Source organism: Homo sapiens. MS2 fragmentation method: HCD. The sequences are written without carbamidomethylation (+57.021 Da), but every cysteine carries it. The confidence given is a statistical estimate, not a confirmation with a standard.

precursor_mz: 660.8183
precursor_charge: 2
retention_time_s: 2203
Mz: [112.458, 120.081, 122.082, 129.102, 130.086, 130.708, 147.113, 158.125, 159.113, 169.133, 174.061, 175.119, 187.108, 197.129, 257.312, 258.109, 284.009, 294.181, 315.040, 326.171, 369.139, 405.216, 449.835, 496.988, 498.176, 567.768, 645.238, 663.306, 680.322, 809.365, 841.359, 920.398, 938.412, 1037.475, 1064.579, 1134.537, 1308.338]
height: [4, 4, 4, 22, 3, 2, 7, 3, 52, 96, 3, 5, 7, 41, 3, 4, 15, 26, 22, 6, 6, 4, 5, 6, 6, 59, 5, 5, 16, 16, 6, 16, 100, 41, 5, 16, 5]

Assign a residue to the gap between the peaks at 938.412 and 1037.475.
The match is valine (V): gap 99.063, residue mass 99.068.

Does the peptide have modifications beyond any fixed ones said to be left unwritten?
No, there is none to report.

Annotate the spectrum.
147.11: y1, 294.18: y2, 680.32: y5, 809.37: y6, 938.41: y7, 1037.48: y8, 1134.54: y9, 567.77: y9^2, 187.11: b2, 129.10: y1-18, 130.09: y1-17, 405.22: y3-18, 920.40: y7-18, 159.11: a2, 169.13: int. VP-28, 197.13: int. VP, 258.11: int. EQ, 326.17: int. PVE, 120.08: immonium F

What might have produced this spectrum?
SVPVEEQEEFK
Confidence: 0.99

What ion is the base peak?
The signal at m/z 938.412 is annotated y7: the last 7 residues (EEQEEFK), charge 1+.

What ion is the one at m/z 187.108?
At m/z 187.108 the ion is b2, which denotes the first 2 residues (SV), charge 1+.

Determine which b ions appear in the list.
b2.